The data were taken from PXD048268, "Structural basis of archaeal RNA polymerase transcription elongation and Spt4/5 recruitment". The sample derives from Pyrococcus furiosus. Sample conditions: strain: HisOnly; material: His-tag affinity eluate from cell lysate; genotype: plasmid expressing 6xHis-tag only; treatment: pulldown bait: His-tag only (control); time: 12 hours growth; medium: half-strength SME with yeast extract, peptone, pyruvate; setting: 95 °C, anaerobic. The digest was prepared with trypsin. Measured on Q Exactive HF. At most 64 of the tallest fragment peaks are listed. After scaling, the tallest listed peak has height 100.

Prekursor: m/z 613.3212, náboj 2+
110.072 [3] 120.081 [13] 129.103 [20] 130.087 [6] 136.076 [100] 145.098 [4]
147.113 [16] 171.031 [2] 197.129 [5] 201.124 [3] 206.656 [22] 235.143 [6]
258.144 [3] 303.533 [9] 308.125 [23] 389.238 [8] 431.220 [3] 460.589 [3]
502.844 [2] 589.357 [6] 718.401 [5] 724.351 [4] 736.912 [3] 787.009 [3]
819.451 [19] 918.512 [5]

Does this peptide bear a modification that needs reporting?
No, none to report.

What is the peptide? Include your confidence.
SGYVTESILEK
Confidence in the match: 0.99

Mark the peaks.
| m/z | ion |
|---|---|
| 129.103 | y(1)-H2O |
| 130.087 | y(1)-NH3 |
| 136.076 | immonium Y |
| 147.113 | y(1) |
| 201.124 | int(VT) |
| 258.144 | y(2)-H2O |
| 308.125 | b(3) |
| 389.238 | y(3) |
| 589.357 | y(5) |
| 718.401 | y(6) |
| 819.451 | y(7) |
| 918.512 | y(8) |